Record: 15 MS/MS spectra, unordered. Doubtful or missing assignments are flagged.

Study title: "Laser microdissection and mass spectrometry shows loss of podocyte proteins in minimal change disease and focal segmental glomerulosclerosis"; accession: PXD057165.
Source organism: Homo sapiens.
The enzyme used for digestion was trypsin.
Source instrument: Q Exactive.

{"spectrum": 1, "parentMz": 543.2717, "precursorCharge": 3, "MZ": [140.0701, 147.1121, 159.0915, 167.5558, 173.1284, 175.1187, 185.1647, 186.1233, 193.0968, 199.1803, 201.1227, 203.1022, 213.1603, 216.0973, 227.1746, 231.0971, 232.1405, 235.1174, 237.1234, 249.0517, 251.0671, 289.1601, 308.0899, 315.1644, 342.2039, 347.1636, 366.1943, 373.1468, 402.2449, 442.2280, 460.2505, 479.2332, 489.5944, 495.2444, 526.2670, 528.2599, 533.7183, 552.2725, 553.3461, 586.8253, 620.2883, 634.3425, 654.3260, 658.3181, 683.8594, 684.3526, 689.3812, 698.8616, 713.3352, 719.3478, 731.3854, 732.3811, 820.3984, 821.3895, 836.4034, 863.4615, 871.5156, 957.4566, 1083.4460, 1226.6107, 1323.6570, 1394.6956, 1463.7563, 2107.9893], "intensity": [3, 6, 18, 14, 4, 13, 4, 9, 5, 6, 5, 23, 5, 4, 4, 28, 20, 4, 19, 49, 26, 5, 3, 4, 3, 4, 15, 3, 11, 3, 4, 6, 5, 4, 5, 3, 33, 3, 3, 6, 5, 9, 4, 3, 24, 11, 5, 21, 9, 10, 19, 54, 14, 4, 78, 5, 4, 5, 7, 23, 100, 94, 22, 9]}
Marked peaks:
y1 +R: 175.1187
y2 +G: 232.1405
y3 +N(deam): 347.1636
y4 +I: 460.2505
y5 +C(cam): 620.2883
y6 +V: 719.3478
y7 +T: 820.3984
y8 +H: 957.4566
y8^2: 479.2332
b2 +GK: 186.1233
b3 +E: 315.1644
y12-17^2: 713.3352
b6-17: 654.3260
immonium W: 159.0915
Candidates:
* GKEGWIHTVC(cam)IN(deam)GR [90%]

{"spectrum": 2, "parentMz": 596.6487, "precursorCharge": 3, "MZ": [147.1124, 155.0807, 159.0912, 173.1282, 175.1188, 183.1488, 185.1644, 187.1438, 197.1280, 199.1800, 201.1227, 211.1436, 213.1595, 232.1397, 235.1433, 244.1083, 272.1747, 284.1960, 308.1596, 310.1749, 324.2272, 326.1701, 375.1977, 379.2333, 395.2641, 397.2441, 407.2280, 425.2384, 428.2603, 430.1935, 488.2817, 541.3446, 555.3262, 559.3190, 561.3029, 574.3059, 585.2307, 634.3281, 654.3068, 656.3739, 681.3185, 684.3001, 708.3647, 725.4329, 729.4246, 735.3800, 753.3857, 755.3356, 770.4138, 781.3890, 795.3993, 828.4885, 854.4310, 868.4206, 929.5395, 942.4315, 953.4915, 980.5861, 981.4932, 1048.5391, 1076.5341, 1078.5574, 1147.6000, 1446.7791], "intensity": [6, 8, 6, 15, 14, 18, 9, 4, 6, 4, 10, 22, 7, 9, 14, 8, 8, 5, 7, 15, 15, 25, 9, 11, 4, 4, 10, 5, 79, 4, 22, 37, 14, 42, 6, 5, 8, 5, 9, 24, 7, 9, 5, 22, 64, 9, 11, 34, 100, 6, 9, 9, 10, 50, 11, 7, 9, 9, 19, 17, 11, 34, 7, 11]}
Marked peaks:
y1 +R: 175.1188
y3 +AE: 375.1977
y4 +L: 488.2817
y5 +A: 559.3190
y6 +K(ac): 729.4246
y7 +V: 828.4885
y8 +T: 929.5395
b2 +GP: 155.0807
b9-18: 942.4315
Candidates:
* GPLGDQYQTVK(ac)ALAER [90%]

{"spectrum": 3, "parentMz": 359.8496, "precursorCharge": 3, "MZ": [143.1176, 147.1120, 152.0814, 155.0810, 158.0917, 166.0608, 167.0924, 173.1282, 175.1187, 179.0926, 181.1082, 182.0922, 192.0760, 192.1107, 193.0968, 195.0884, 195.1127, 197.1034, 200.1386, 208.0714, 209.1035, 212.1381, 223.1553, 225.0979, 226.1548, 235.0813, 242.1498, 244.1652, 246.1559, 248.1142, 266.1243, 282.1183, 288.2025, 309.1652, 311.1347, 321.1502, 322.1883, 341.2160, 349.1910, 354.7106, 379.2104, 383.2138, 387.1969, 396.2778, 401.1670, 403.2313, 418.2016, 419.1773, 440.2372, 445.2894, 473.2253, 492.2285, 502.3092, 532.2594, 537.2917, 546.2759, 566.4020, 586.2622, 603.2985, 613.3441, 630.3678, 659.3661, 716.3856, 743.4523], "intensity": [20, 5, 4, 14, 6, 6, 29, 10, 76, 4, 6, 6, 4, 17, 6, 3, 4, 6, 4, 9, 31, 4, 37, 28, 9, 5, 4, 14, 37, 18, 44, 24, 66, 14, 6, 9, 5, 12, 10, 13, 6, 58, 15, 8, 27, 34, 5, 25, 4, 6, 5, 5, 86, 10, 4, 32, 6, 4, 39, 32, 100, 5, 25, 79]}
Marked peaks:
y1 +R: 175.1187
y2 +A: 246.1559
y3 +H: 383.2138
y3^2: 192.1107
y4 +Y: 546.2759
y5 +L: 659.3661
b2 +SH: 225.0979
b3 +H(cam): 419.1773
b4 +L: 532.2594
y1-17: 158.0917
b3-18: 401.1670
a2: 197.1034
Candidates:
* SHH(cam)LYHAR [60%]
* SH(cam)HLYHAR [10%]
The fragments leave the site open.

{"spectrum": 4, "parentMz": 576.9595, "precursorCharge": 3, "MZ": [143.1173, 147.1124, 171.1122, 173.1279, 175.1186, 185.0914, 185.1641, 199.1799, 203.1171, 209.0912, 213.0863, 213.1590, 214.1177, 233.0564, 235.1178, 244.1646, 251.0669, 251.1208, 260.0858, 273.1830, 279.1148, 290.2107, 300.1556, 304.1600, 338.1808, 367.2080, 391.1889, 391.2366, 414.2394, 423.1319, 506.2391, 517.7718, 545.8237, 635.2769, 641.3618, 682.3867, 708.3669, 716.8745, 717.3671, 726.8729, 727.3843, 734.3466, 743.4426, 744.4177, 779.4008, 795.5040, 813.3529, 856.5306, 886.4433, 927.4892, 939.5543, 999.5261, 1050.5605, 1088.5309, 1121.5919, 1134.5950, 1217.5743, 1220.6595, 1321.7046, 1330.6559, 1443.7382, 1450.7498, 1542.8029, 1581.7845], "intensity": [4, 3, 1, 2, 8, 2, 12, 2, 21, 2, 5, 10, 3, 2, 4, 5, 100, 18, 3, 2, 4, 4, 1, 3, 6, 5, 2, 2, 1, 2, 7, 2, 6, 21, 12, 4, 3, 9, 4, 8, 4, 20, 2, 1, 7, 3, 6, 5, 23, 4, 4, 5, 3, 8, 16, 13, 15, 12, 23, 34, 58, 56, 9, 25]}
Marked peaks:
y1 +R: 175.1186
y2 +Y: 338.1808
y5 +LQE: 708.3669
y6 +A: 779.4008
y8 +EK(me): 1050.5605
y9 +A: 1121.5919
y10 +V: 1220.6595
y11 +T: 1321.7046
y12 +E: 1450.7498
y13 +M: 1581.7845
b2 +FM: 279.1148
b10: 1134.5950
y12-18^2: 716.8745
y12-17^2: 717.3671
a2: 251.1208
int. VAE: 300.1556
Candidates:
* FMETVAEK(me)ALQEYR [75%]
* FMETVAE(me)KALQEYR [10%]
The fragments leave the site open.

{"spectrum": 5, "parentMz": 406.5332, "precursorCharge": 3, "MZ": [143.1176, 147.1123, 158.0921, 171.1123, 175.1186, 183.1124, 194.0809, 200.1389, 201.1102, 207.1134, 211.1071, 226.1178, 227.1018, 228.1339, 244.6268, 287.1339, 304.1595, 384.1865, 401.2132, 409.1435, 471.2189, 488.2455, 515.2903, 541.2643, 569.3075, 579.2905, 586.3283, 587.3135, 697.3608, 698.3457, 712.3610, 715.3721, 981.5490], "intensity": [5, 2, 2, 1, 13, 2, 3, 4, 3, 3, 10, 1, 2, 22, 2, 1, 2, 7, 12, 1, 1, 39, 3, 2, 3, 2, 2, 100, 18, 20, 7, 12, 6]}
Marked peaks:
y1 +R: 175.1186
y2 +E: 304.1595
y3 +P: 401.2132
y3^2: 201.1102
y4 +S: 488.2455
y4^2: 244.6268
b2 +LN: 228.1339
b7: 569.3075
y1-17: 158.0921
y2-17: 287.1339
y3-17: 384.1865
y4-17: 471.2189
b2-17: 211.1071
a2: 200.1389
Candidates:
* LNLGGGGC(cam)SPER selected as M+1 [35%]
* LNLGGGGC(cam)SEPR selected as M+1 [25%]
The order of two neighbouring residues is in doubt.

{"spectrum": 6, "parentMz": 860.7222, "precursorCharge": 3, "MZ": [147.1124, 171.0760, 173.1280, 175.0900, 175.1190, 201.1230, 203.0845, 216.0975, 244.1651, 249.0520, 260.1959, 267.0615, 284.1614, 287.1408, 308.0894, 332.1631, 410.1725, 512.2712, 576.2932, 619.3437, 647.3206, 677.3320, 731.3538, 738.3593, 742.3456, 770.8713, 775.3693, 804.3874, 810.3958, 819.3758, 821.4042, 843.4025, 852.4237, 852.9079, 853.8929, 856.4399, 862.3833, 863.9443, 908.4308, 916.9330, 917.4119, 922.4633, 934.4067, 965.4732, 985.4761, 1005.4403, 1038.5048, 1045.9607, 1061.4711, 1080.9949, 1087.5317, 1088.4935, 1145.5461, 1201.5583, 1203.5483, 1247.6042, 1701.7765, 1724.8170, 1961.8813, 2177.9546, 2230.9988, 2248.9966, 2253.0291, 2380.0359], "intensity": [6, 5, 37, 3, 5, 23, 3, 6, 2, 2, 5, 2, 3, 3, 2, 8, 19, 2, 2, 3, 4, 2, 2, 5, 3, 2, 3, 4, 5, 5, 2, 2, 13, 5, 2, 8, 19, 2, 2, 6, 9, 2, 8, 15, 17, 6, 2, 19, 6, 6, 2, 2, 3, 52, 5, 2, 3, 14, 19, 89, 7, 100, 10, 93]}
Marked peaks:
y1 +K: 147.1124
y2 +I: 260.1959
y5 +EEE: 647.3206
y12^2: 770.8713
y15 +EEY: 1961.8813
y16^2 +E: 1045.9607
y17 +S: 2177.9546
y18 +A: 2248.9966
y19 +M: 2380.0359
b2 +SL: 201.1230
b3 +M: 332.1631
y13-18^2: 843.4025
y18-18: 2230.9988
a2: 173.1280
int. MA-28: 175.0900
int. MA: 203.0845
Candidates:
* SLMASEEEYSTKEDK(ac)YEEEIK [45%]
* SLMASEEEYSTK(ac)EDKYEEEIK [40%]
The fragments leave the site open.

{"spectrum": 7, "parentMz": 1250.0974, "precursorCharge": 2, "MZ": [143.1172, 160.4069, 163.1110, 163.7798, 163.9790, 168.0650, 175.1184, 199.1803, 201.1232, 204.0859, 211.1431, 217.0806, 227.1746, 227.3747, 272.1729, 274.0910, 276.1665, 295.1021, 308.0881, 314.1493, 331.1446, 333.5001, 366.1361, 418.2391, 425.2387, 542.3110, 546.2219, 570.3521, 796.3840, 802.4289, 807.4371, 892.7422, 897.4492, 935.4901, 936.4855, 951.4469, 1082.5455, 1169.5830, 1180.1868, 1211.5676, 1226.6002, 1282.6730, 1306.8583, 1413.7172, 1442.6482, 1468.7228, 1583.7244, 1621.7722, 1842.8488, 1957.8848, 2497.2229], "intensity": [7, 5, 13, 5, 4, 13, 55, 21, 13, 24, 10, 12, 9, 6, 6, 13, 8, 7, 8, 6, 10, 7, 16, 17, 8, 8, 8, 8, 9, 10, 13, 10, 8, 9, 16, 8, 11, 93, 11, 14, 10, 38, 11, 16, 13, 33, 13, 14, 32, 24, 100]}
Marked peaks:
y7: 807.4371
y8 +Q: 935.4901
y9 +F: 1082.5455
y10 +S: 1169.5830
y11 +I: 1282.6730
y13 +GE: 1468.7228
y17: 1842.8488
y18 +D: 1957.8848
b2 +LI: 227.1746
b5 +SEV: 542.3110
y2-17: 201.1232
b4-18: 425.2387
a2: 199.1803
Candidates:
* LISEVDSDGDGEISFQEFLT(fo)AAK [40%]

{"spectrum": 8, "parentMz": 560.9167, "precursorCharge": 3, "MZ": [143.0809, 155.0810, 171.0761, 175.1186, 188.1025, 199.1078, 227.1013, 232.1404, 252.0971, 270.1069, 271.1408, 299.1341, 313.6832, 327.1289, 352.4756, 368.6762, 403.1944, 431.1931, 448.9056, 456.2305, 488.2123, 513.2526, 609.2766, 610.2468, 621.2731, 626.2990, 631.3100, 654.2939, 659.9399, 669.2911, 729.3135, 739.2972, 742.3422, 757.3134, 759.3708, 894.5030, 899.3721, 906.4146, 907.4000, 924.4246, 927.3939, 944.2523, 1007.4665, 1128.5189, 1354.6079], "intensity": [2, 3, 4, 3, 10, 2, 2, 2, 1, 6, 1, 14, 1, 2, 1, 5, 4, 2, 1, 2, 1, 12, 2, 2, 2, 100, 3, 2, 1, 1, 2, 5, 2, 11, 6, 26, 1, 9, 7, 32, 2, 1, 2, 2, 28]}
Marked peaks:
y1 +R: 175.1186
y2 +G: 232.1404
y4 +SH: 456.2305
y5 +G: 513.2526
y6 +P(ox): 626.2990
y9 +P(ox)GQ: 924.4246
y11 +GF: 1128.5189
y13 +P(ox)P(ox): 1354.6079
b2 +GP: 155.0810
b3 +D: 270.1069
b4 +G: 327.1289
b7 +P(ox)P(ox)G: 610.2468
b8 +F: 757.3134
y6-17: 609.2766
y7-18^2: 368.6762
y9-18: 906.4146
y9-17: 907.4000
y13-17^2: 669.2911
b3-18: 252.0971
b8-18: 739.2972
a4: 299.1341
a8: 729.3135
int. GP(ox)-28: 143.0809
int. GP(ox): 171.0761
int. P(ox)P(ox)-28: 199.1078
int. P(ox)P(ox): 227.1013
int. P(ox)P(ox)GF: 431.1931
int. P(ox)GFP(ox)G: 488.2123
Candidates:
* GPDGP(ox)P(ox)GFP(ox)GQP(ox)GSHGR [75%]

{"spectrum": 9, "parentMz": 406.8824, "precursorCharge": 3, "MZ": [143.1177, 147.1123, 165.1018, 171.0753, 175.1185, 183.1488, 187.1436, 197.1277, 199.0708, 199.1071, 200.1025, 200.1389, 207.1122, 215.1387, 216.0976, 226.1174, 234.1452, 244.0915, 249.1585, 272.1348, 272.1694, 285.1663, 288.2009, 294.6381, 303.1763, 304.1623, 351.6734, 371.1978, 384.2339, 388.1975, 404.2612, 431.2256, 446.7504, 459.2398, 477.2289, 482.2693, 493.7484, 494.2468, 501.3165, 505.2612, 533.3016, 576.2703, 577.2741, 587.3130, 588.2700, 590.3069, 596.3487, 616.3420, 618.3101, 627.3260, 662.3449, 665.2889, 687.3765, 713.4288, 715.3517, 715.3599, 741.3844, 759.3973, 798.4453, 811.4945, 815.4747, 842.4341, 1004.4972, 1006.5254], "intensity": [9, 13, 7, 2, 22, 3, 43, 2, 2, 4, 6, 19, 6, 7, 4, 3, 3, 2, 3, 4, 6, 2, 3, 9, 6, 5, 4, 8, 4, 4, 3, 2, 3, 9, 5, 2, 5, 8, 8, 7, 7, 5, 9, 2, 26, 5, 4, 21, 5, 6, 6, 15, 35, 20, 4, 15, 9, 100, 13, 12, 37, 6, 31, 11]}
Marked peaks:
y1 +R: 175.1185
y3 +SK(me): 404.2612
y4 +E: 533.3016
y5 +E: 662.3449
y6 +P: 759.3973
y8^2 +GT: 459.2398
y9 +S: 1004.4972
b2 +TL: 215.1387
y6-18: 741.3844
y6-18^2: 371.1978
y7-18: 842.4341
y9-18^2: 493.7484
b2-18: 197.1277
a2: 187.1436
Candidates:
* TLSGTPEESK(me)R [85%]

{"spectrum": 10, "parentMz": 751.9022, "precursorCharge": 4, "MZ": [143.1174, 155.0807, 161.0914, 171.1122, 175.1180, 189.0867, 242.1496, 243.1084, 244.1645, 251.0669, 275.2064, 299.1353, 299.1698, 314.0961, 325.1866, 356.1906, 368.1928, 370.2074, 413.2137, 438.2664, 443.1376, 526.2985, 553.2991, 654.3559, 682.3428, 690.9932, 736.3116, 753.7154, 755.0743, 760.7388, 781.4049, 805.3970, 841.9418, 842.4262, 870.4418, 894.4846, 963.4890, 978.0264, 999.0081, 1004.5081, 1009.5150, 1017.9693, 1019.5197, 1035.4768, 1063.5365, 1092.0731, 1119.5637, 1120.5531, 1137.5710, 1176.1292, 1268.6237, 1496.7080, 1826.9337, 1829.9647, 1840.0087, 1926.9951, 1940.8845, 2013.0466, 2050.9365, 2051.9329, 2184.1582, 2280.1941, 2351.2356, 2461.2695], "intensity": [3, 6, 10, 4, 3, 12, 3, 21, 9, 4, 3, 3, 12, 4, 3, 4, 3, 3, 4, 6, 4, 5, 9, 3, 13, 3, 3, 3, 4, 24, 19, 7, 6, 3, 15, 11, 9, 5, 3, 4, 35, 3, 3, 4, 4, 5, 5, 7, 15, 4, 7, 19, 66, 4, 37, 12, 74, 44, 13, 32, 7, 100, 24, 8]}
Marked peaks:
y2 +PK: 244.1645
y16^2: 841.9418
y17^2 +G: 870.4418
y18 +S: 1826.9337
y20 +SV: 2013.0466
y22^2 +GL: 1092.0731
y23 +P: 2280.1941
y23^3: 760.7388
y24 +A: 2351.2356
y24^2: 1176.1292
b3 +GGQ: 243.1084
b4 +I: 356.1906
b5 +G: 413.2137
b6 +L: 526.2985
b7 +Q: 654.3559
y25-18: 2461.2695
int. IG-28: 143.1174
int. PG: 155.0807
int. IG: 171.1122
int. QI: 242.1496
int. GQI: 299.1698
int. GLQA: 370.2074
Candidates:
* GGQIGLQAPGLSVSGPQGHLESGSGK(me)VTFPK [30%]
* GGQIGLQAPGLSVSGPQGHLE(me)SGSGKVTFPK [5%]
The fragments leave the site open.

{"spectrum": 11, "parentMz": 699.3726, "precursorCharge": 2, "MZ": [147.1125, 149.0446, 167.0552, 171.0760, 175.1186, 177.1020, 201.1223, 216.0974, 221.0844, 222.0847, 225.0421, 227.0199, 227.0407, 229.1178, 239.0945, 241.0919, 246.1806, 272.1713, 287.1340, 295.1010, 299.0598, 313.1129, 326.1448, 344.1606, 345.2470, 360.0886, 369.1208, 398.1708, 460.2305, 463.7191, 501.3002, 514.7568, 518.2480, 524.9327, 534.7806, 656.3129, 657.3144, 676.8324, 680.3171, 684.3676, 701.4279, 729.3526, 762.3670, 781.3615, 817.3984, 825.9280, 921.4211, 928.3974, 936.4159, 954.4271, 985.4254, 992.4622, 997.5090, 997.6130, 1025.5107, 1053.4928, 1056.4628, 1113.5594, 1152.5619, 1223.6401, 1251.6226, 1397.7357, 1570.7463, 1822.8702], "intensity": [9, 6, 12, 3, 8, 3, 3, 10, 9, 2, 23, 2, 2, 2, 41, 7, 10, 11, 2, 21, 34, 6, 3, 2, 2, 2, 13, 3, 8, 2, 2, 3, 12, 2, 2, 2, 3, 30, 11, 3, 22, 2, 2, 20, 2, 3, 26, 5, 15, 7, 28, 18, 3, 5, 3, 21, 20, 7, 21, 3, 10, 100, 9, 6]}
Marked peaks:
y1 +K: 147.1125
y2 +V: 246.1806
y3 +V: 345.2470
y9: 997.6130
b2 +(+26)-SG: 171.0760
b9: 954.4271
b10 +V: 1053.4928
b11 +V: 1152.5619
b12 +V: 1251.6226
b9-18: 936.4159
b10-18^2: 518.2480
a12: 1223.6401
p: 1397.7357
Candidates:
* (+26)-SGDDVRNPSVVVK [80%]

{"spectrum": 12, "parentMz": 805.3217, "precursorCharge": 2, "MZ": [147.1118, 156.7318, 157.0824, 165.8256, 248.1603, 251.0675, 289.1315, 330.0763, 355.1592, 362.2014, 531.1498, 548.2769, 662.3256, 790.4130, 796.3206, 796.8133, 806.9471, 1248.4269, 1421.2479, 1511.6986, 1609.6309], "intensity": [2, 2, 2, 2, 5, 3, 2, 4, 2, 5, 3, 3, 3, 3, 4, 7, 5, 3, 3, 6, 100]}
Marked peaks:
y1 +K: 147.1118
y2 +T: 248.1603
y3 +N: 362.2014
y4 +W: 548.2769
y5 +N: 662.3256
y6 +K: 790.4130
b3 +C(pyrocam)GE: 330.0763
b5 +NS: 531.1498
b10: 1248.4269
p-18^2: 796.3206
p-17^2: 796.8133
p: 1609.6309
Candidates:
* C(pyrocam)GENSEC(cam)KNWNTK [70%]

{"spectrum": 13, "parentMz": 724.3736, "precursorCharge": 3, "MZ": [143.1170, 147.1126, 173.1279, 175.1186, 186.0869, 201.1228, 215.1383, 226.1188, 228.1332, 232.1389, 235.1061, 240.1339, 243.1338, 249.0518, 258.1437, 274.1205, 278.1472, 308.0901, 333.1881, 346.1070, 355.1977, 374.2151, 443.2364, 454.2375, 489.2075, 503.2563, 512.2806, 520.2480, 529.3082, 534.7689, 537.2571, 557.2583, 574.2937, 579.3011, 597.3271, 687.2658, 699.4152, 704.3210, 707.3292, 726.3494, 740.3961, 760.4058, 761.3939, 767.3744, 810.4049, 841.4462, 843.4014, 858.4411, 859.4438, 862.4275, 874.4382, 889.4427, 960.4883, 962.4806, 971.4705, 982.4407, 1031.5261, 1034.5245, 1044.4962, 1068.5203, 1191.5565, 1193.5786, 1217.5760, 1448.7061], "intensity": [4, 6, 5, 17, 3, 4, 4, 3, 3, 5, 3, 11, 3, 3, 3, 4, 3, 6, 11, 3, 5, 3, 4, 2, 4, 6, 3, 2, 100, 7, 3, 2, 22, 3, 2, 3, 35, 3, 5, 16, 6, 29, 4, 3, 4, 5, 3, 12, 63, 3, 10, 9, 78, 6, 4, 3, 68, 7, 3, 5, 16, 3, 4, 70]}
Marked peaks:
y1 +R: 175.1186
y3 +QA: 374.2151
y4 +E: 503.2563
y5 +A: 574.2937
y8 +GNL: 858.4411
y11 +EET: 1217.5760
b2 +LQ(deam): 243.1338
b7: 841.4462
a2: 215.1383
Candidates:
* LQ(deam)NIRNTIEETGNLAEQAR [80%]
* LQNIRN(deam)TIEETGNLAEQAR [10%]
The fragments leave the site open.

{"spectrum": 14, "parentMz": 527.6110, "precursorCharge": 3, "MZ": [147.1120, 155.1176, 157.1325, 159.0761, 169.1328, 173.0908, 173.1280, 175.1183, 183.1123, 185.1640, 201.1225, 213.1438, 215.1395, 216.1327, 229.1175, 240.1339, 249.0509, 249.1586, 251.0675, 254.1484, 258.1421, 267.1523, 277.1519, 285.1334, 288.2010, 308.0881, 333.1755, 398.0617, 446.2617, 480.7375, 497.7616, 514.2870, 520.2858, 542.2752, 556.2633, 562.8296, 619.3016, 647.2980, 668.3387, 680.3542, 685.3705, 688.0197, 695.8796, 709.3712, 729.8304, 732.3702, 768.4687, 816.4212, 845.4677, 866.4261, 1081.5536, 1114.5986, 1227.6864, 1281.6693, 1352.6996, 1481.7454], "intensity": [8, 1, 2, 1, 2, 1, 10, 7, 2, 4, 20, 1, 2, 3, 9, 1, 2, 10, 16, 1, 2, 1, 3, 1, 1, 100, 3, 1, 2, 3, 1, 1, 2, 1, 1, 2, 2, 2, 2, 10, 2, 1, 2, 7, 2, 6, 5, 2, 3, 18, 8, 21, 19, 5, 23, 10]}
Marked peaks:
y1 +K: 147.1120
y3 +GE: 333.1755
y4 +L: 446.2617
y6 +SF: 680.3542
y8 +AS(fo): 866.4261
y9^2 +K: 497.7616
y10 +S: 1081.5536
y12 +SI: 1281.6693
y13 +A: 1352.6996
y14 +E: 1481.7454
b2 +VE: 229.1175
y2-18: 258.1421
y13-17^2: 668.3387
y14-18^2: 732.3702
a2: 201.1225
Candidates:
* VEASISKAS(fo)SFLGEK [85%]

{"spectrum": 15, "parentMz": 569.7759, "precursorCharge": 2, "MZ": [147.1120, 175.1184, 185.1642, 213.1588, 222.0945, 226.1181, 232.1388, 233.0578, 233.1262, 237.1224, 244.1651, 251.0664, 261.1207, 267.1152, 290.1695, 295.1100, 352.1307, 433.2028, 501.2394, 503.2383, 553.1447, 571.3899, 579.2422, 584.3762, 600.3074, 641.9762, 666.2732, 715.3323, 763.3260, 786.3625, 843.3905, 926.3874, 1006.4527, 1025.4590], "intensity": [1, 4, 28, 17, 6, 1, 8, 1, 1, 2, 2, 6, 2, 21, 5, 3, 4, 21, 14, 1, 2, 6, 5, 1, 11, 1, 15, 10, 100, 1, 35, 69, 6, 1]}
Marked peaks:
y1 +K: 147.1120
y2 +E(me): 290.1695
y4 +C(cam)E: 579.2422
y5 +S: 666.2732
y6 +P: 763.3260
y7 +Y: 926.3874
y8 +V: 1025.4590
b2 +LV: 213.1588
a2: 185.1642
int. YP-28: 233.1262
int. YP: 261.1207
Candidates:
* LVYPSC(cam)EE(me)K [85%]